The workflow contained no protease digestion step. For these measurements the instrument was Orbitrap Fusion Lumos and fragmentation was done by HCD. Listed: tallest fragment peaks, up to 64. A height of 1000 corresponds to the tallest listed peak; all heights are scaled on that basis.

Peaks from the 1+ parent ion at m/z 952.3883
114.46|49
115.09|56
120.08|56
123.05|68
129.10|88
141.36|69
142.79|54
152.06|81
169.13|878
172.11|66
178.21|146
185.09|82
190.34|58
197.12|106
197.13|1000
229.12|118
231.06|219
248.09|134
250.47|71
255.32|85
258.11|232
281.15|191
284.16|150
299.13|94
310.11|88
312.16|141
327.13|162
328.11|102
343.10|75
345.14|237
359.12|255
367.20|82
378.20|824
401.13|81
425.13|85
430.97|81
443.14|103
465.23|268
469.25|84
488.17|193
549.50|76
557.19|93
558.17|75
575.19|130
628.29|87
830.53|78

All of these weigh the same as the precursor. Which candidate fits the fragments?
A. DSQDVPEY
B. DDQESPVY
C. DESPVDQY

Answer: B, DDQESPVY.

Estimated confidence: 99%
Fragment assignments: [(231.06, "b2"), (281.15, "y2"), (284.16, "int. SPV"), (327.13, "int. QES-H2O"), (345.14, "int. QES"), (359.12, "b3"), (378.20, "y3"), (465.23, "y4"), (488.17, "b4"), (557.19, "b5-H2O"), (558.17, "b5-NH3"), (575.19, "b5")]